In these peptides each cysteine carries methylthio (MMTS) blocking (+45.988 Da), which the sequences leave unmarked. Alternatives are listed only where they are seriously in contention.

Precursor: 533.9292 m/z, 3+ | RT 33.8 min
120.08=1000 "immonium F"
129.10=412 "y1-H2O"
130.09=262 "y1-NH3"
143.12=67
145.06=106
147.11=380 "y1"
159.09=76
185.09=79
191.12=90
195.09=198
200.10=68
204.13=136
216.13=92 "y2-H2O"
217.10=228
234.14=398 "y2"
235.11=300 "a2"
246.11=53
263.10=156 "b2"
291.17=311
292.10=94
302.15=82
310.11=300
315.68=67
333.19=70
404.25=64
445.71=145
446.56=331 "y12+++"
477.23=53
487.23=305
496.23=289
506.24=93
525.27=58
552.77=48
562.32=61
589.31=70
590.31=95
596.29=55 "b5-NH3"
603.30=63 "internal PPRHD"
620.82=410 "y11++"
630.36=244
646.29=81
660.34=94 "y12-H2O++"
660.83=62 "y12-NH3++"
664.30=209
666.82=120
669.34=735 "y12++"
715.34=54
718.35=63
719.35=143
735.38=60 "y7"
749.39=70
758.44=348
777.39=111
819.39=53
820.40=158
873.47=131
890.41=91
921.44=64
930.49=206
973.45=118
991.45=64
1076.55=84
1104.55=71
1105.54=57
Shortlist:
1. FDPPRHDSAETISK (very likely, 90%)
Modifications: none | Chemical formula: C69H106N20O24 | Precursor error: -1.9 ppm | Intensity explained: 45% | Cleavages seen: 5 of 13

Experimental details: This sample is of Marchantia polymorpha origin. Digest: trypsin. Fragment spectra were generated by HCD and measured on Orbitrap Exploris 480.